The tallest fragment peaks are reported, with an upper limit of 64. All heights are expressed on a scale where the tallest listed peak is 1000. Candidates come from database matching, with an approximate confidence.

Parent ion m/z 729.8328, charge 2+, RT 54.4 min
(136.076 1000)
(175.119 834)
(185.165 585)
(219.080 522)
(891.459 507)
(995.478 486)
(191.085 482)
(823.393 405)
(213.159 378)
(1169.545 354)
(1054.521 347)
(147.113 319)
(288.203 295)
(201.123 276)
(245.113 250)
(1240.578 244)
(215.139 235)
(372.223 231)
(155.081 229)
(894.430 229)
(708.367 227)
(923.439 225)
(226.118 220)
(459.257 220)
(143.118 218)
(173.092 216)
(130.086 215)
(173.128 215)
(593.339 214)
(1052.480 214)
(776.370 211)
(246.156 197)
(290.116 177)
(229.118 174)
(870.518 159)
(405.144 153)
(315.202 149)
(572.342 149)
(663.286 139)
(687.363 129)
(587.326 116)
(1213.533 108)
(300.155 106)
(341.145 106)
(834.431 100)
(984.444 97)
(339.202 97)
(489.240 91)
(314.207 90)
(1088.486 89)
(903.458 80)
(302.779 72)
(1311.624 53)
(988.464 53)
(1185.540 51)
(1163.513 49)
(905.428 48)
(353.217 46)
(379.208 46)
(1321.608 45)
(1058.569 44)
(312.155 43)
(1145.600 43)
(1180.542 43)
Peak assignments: 147.11 = y1, 315.20 = y3, 372.22 = y4, 459.26 = y5, 572.34 = y6, 687.36 = y7, 834.43 = y8, 891.46 = y9, 1054.52 = y10, 1169.55 = y11, 1240.58 = y12, 1311.62 = y13, 219.08 = b2, 290.12 = b3, 405.14 = b4, 130.09 = y1-NH3, 201.12 = y2-NH3, 155.08 = b2-CH4SO, 226.12 = b3-CH4SO, 341.15 = b4-CH4SO, 191.09 = a2, 229.12 = internal-DI, 136.08 = immonium Y
Putative peptide: M(ox)AADYGFDISGPAK
Confidence in the match: 99%
Formula: C64H95N15O22S; Bond coverage: 12 of 13

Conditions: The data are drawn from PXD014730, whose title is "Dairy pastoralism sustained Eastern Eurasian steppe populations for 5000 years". Experimental condition: organism: Homo sapiens (ancient); material: dental calculus; extract: demineralized, SP3 protein extraction. Proteolytic enzyme: trypsin. MS instrument: Q Exactive.